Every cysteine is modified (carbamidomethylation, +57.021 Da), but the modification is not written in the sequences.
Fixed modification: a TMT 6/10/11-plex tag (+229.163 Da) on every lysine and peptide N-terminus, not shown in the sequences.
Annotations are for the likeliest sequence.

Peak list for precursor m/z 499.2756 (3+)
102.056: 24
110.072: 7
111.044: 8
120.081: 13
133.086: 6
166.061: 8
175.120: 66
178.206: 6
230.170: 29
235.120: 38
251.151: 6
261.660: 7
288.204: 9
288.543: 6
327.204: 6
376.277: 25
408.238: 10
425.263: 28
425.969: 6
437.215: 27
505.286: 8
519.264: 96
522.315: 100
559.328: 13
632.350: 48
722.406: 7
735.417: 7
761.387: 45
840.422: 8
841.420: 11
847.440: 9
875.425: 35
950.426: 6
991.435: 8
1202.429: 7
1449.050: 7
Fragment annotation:
175.120	y1 +R
288.204	y2 +L
425.263	y3 +H
522.315	y4 +P
261.660	y4²⁺
735.417	y6 +NV
519.264	b3 +SSD
632.350	b4 +L
761.387	b5 +E
875.425	b6 +N
408.238	y3-NH3
505.286	y4-NH3
847.440	y7-NH3
235.120	PH internal
251.151	HL internal
102.056	imm(E)
110.072	imm(H)
230.170	cleaved tag
Peptide call: SSDLENVPHLR
Confidence in the match: secure
Modifications: only the fixed ones | Molecular formula: C61[13C]4H107N18[15N]O21 | Calculated monoisotopic mass: 1494.7993 Da | Precursor error: +3.8 ppm | Share of listed intensity explained: 76% | Cleavages seen: 8 of 10 | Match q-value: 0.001 | Protein match: Prolargin (PRELP, P51888) | Organism: Homo sapiens | Precursor neutral mass: 1494.805 Da | Termini: one end was not made by the enzyme | Stretches of unproven order: S1-D3

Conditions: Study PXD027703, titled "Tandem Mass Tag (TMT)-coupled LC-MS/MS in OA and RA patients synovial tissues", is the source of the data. The specimen is from Homo sapiens. Synovial tissue lysed in SDT buffer (SDS, Tris, DTT), trypsin digestion, TMT labelling, high pH reversed-phase fractionation into fractions, LC-MS/MS on Q Exactive. Sample details: run type: fraction series; material: synovial tissue; mixed groups: rheumatoid arthritis pools and osteoarthritis pools; extract: high pH reversed-phase peptide fraction. The protease used was trypsin. Acquisition details: instrument Q Exactive, fragmentation HCD.